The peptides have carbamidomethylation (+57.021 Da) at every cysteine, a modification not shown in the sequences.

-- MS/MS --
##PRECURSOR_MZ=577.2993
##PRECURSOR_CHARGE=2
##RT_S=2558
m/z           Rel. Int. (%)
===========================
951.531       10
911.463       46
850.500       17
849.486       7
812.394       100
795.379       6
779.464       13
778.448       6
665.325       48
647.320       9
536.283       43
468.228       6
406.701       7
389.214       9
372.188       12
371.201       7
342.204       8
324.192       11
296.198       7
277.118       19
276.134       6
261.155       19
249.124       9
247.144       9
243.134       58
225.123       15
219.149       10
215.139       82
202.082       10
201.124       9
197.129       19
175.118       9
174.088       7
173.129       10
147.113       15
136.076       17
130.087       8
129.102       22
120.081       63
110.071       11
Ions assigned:
imm. F: 120.081
y1-H2O: 129.102
y1-NH3: 130.087
y1: 147.113
a2: 215.139
internal VF-CO: 219.149
b2-H2O: 225.123
b2: 243.134
internal VF: 247.144
internal FE-CO: 249.124
y2: 261.155
internal FQ: 276.134
internal FE: 277.118
b3-H2O: 324.192
b3: 342.204
y3-H2O: 371.201
y3-NH3: 372.188
y3: 389.214
y6^2+: 406.701
y4: 536.283
y5-H2O: 647.320
y5: 665.325
y6: 812.394
y7: 911.463
Proposed peptide: ELVFEFQNK, 99%
Elemental formula: C54H80N12O16 | Monoisotopic mass: 1152.5815 Da | Backbone bonds with an ion: 7 of 8 | Observed mass: 1152.584 Da | Cleavage: one end was not made by the enzyme

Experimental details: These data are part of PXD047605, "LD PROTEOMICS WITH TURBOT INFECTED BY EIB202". The origin of the sample is Scophthalmus maximus. Conditions of this sample: material: liver lipid droplets; time: 48 hours post-injection; treatment: PBS injection (control). The digestion used trypsin. These are HCD spectra acquired on Q Exactive HF.